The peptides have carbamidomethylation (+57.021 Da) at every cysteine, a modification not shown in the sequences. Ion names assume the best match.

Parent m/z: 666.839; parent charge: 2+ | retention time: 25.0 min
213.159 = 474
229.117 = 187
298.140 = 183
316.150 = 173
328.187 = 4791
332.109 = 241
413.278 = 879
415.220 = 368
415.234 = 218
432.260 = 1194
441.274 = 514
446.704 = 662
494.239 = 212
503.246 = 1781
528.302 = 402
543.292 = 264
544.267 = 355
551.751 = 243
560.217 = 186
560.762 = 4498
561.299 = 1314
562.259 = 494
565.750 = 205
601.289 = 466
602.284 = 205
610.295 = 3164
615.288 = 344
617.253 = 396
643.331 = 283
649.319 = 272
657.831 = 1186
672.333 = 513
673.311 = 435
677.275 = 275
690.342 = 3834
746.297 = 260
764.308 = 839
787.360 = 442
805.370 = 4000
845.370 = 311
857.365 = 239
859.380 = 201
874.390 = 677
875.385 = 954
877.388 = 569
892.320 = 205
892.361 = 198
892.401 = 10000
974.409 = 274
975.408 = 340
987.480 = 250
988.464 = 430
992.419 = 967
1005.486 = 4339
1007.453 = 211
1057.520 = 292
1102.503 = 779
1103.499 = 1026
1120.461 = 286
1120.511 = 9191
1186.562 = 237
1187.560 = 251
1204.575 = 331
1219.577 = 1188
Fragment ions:
432.260  y3
561.299  y4
690.342  y5
805.370  y6
892.401  y7
446.704  y7++
1005.486  y8
503.246  y8++
1120.511  y9
560.762  y9++
1219.577  y10
610.295  y10++
213.159  b2
328.187  b3
441.274  b4
528.302  b5
643.331  b6
1057.520  b9
1186.562  b10
415.234  y3-NH3
543.292  y4-H2O
544.267  y4-NH3
672.333  y5-H2O
673.311  y5-NH3
787.360  y6-H2O
874.390  y7-H2O
875.385  y7-NH3
987.480  y8-H2O
988.464  y8-NH3
494.239  y8-H2O++
1102.503  y9-H2O
1103.499  y9-NH3
551.751  y9-H2O++
601.289  y10-H2O++
413.278  a4
657.831  prec-H2O++
229.117  int. DL
298.140  int. DLS-H2O
316.150  int. DLS
332.109  int. SDE
415.220  int. VDLS
1187.560  b10 M+1
Peptide call: LVDLSDEEREK (99%)
PTMs: none
Intensity explained: 89%
Backbone bonds with an ion: 10 of 10
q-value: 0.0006
Protein match: Obg-like ATPase 1 (XAT740_LOCUS48185, A0A816B8P3)
Observed mass: 1331.663 Da
Order taken from the database: none

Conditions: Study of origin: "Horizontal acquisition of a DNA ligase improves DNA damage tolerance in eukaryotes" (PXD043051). Species sampled: Adineta vaga. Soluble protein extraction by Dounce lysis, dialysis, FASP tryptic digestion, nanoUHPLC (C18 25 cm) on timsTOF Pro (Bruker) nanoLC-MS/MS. Sample details: material: whole animal soluble protein extract. Digestion enzyme: trypsin. Instrument = timsTOF Pro.